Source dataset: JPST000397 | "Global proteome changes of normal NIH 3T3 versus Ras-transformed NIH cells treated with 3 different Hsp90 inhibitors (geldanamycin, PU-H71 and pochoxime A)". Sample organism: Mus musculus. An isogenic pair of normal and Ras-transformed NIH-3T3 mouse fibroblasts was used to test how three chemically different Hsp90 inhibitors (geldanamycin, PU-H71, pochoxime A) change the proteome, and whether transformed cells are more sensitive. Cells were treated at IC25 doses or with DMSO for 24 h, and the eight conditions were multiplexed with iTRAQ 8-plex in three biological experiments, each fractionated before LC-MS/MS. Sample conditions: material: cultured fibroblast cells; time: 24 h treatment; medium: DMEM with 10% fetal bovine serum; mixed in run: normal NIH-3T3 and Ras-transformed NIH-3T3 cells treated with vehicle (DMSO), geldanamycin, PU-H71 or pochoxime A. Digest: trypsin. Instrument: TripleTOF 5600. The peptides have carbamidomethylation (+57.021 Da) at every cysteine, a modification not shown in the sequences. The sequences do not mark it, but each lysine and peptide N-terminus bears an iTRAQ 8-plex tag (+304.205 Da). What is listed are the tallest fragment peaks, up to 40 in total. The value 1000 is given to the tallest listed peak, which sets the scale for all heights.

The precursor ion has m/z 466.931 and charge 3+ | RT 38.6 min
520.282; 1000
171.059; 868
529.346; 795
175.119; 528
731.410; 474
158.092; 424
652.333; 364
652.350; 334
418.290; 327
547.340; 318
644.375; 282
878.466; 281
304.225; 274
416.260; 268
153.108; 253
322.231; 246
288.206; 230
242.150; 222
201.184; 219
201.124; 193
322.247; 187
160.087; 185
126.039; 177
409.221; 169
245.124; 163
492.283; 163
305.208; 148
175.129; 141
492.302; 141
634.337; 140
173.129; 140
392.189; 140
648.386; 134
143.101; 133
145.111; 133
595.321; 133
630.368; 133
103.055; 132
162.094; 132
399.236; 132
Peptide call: LETVGSVFSR
Assignment confidence: 0.99
PTMs: only the fixed ones
Calculated monoisotopic mass: 1397.7821 Da
Intensity explained: 27%
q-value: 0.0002
From protein: Small ribosomal subunit protein mS23 (Mrps23, Q8VE22)
Species: Mus musculus
Observed mass: 1397.771 Da
Order not shown by the fragments: S6-V7, F8-S9
Fragment assignments: 175.119 is y1; 409.221 is y3; 595.321 is y5; 652.333 is y6; 418.290 is b1; 547.340 is b2; 648.386 is b3; 158.092 is y1-NH3; 245.124 is y2-NH3; 392.189 is y3-NH3; 634.337 is y6-H2O; 630.368 is b3-H2O